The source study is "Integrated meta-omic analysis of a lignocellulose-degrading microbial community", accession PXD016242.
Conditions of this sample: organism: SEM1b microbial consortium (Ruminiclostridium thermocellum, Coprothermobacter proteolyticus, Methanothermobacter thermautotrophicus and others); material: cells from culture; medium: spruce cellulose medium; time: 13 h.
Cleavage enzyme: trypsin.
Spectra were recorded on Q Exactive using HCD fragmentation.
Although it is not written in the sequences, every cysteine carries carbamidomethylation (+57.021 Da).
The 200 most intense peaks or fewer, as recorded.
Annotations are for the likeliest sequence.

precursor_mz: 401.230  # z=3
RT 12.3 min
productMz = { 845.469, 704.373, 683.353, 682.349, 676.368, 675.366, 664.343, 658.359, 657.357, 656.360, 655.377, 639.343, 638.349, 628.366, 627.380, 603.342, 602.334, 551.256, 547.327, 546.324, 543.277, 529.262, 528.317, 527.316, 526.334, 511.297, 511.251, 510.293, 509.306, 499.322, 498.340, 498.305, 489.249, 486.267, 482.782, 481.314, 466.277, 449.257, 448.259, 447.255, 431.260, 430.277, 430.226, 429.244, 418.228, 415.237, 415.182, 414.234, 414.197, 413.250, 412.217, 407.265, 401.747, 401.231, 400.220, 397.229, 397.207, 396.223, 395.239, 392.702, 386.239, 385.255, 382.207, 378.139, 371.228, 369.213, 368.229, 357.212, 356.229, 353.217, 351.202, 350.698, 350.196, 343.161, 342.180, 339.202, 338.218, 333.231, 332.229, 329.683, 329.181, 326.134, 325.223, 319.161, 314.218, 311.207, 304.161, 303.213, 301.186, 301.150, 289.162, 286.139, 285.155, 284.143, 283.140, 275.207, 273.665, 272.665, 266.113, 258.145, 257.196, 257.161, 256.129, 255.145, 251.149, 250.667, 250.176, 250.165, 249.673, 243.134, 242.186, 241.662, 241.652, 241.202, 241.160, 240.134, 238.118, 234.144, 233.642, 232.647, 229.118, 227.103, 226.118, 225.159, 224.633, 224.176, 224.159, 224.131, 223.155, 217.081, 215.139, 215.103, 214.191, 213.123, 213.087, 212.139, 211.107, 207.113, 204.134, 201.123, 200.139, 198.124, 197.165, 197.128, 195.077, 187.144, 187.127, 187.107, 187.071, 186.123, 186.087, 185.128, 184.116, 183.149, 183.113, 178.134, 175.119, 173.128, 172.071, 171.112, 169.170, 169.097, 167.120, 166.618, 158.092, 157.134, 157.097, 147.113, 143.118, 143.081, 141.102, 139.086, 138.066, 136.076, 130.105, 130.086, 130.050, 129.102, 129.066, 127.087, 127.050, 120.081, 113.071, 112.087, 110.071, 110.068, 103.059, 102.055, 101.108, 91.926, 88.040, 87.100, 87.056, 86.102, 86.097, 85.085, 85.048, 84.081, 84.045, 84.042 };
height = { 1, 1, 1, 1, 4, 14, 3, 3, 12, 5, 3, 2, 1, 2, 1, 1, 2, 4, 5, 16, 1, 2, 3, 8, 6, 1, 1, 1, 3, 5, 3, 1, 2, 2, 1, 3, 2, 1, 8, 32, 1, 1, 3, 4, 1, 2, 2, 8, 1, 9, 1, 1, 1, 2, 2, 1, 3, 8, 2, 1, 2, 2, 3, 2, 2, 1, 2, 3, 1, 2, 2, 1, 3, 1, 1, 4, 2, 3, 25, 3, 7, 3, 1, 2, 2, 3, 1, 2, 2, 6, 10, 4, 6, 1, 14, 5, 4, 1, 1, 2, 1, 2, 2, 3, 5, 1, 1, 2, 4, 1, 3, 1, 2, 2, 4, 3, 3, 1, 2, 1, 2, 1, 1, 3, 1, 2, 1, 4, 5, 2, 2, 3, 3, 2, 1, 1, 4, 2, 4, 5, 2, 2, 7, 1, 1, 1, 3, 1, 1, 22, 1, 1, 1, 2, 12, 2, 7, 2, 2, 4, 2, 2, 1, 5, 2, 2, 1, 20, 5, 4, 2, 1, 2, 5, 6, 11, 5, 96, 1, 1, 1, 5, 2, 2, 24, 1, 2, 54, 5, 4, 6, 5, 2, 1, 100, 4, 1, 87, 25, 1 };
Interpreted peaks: 84.045 = imm. E-H2O; 84.081 = imm. K-NH3; 85.048 = imm. E-H2O isotope; 85.085 = imm. K-NH3 isotope; 86.097 = imm. L/I; 87.100 = imm. L/I isotope; 88.040 = imm. D; 101.108 = a1+; 102.055 = imm. E; 103.059 = imm. E isotope; 129.102 = y1-H2O+; 130.086 = y1-NH3+; 130.105 = y1-H2O+ isotope; 147.113 = y1+; 166.618 = y3++; 167.120 = y3++ isotope; 214.191 = a2+; 224.131 = y4++; 224.176 = b2-H2O+; 224.633 = y4++ isotope; 225.159 = b2-NH3+; 242.186 = b2+; 257.196 = y2-H2O+; 273.665 = y5++; 275.207 = y2+; 286.139 = internal LN[+0.9840]G; 301.150 = internal DGK; 314.218 = y3-H2O+; 329.181 = y6-H2O++; 329.683 = y6-H2O++ isotope; 332.229 = y3+; 333.231 = y3+ isotope; 339.202 = b3-H2O+; 357.212 = b3+; 369.213 = b7-H2O++; 386.239 = a4+; 396.223 = b4-H2O+; 397.207 = b4-NH3+; 397.229 = b4-H2O+ isotope; 400.220 = internal VDGK; 401.231 = parent+++; 414.234 = b4+; 415.182 = internal N[+0.9840]GIE; 415.237 = b4+ isotope; 429.244 = y4-H2O+; 430.226 = y4-NH3+; 447.255 = y4+; 448.259 = y4+ isotope; 499.322 = a5+; 509.306 = b5-H2O+; 510.293 = b5-NH3+; 527.316 = b5+; 528.317 = b5+ isotope; 546.324 = y5+; 547.327 = y5+ isotope; 628.366 = a6+; 638.349 = b6-H2O+; 656.360 = b6+; 657.357 = y6-H2O+; 658.359 = y6-H2O+ isotope; 675.366 = y6+; 676.368 = y6+ isotope; 845.469 = y8+
Peptide matches: {"KLN[+0.9840]GIEVDGKK": "confident"}
PTMs: deamidation on N3 | Theoretical neutral mass: 1200.6714 Da | Matched intensity: 66% | Bond coverage: 9 of 10 | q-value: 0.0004 | From protein: Extracellular solute-binding protein family 1 (Cthe_1020, A3DE73) | Residues: 197-207 | Organism: Acetivibrio thermocellus | Order taken from the database: K1-L2